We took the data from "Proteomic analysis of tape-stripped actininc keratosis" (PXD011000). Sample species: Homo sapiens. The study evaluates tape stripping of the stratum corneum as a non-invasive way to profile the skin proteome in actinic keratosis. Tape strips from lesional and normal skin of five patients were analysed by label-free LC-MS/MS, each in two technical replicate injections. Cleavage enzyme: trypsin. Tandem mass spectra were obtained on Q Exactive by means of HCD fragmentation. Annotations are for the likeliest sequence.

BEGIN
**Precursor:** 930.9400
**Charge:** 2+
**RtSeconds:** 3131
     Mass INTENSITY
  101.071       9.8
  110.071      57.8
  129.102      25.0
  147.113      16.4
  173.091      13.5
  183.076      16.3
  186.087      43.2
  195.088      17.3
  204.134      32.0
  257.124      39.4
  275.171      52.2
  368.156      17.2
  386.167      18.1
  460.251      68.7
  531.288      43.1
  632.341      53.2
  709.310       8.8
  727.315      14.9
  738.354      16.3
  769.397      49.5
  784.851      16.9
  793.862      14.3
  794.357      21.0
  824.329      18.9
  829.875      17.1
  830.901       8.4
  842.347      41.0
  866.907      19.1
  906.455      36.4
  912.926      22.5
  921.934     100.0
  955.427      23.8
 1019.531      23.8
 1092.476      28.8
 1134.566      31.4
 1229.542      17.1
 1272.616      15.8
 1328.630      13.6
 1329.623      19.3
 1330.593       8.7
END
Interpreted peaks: [(147.113, "y1"), (204.134, "y2"), (275.171, "y3"), (460.251, "y5"), (531.288, "y6"), (632.341, "y7"), (769.397, "y8"), (906.455, "y9"), (1019.531, "y10"), (1134.566, "y11"), (738.354, "y14(2+)"), (830.901, "y16(2+)"), (386.167, "b4"), (727.315, "b7"), (842.347, "b8"), (955.427, "b9"), (1092.476, "b10"), (1229.542, "b11"), (1330.593, "b12"), (793.862, "b15(2+)"), (129.102, "y1-H2O"), (183.076, "b2-H2O"), (368.156, "b4-H2O"), (709.310, "b7-H2O"), (824.329, "b8-H2O"), (784.851, "b15-H2O(2+)"), (173.091, "a2"), (921.934, "precursor-H2O(2+)"), (186.087, "int(GQ)"), (195.088, "int(GH)"), (257.124, "int(AGQ)"), (101.071, "immonium Q"), (110.071, "immonium H")]
Potential peptides:
#1 EAGQFGHDIHHTAGQAGK (99%)
Mods: none; Chemical formula: C79H117N27O26; Matched intensity: 88%; Bond coverage: 12 of 17; Observed mass: 1859.865 Da; Order not shown by the fragments: E1-A2, G3-Q4, F5-H7, G14-Q15